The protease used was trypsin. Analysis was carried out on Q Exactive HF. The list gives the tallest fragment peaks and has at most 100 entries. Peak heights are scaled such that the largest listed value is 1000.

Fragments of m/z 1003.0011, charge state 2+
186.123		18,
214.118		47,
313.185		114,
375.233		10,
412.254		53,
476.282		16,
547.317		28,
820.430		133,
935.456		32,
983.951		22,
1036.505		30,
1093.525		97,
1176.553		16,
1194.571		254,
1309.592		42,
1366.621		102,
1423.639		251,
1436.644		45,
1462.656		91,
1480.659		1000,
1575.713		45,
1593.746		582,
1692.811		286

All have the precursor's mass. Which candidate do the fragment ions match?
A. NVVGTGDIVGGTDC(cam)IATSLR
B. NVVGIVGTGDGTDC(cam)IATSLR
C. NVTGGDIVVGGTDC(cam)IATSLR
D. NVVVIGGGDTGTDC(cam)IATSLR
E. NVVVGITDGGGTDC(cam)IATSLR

Answer: D
b and y ion matches: 10 for A, 12 for B, 8 for C, 17 for D and 13 for E.

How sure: 99%
Fragment matches: 186.123 a2, 214.118 b2, 313.185 b3, 375.233 y3, 412.254 b4, 476.282 y4, 547.317 y5, 820.430 y7, 935.456 y8, 1036.505 y9, 1093.525 y10, 1176.553 y11-H2O, 1194.571 y11, 1309.592 y12, 1366.621 y13, 1423.639 y14, 1462.656 y15-H2O, 1480.659 y15, 1593.746 y16, 1692.811 y17